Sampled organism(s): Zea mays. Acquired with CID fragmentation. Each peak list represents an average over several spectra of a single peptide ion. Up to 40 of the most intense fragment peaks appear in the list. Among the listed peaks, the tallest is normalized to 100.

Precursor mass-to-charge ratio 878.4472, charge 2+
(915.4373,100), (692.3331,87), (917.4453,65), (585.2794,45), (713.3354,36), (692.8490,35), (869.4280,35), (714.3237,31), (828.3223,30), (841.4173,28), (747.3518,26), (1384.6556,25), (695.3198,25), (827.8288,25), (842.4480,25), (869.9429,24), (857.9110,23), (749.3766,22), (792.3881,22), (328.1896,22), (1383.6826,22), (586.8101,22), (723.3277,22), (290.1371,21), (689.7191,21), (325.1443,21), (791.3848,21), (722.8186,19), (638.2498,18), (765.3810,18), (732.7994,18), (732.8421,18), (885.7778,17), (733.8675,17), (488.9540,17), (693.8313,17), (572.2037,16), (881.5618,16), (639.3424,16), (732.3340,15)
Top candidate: TASLPDQKPAGATLDDR
Reliability: very high, 99%
PTMs: none
Monoisotopic mass: 1754.8799 Da
Share of listed intensity explained: 46%
Order not shown by the fragments: T1-A2, S3-L4, P5-D6, P9-A10, G11-D15
What each peak is:
- 290.1371: y(2)
- 585.2794: b(6)
- 692.3331: y(13)^2+
- 695.3198: b(7)-18
- 713.3354: b(7)
- 733.8675: b(15)^2+
- 747.3518: y(7)
- 791.3848: b(16)^2+
- 792.3881: y(15)^2+
- 841.4173: b(8)
- 869.4280: parent-18^2+
- 869.9429: parent-17^2+
- 915.4373: y(9)
- 1383.6826: y(13)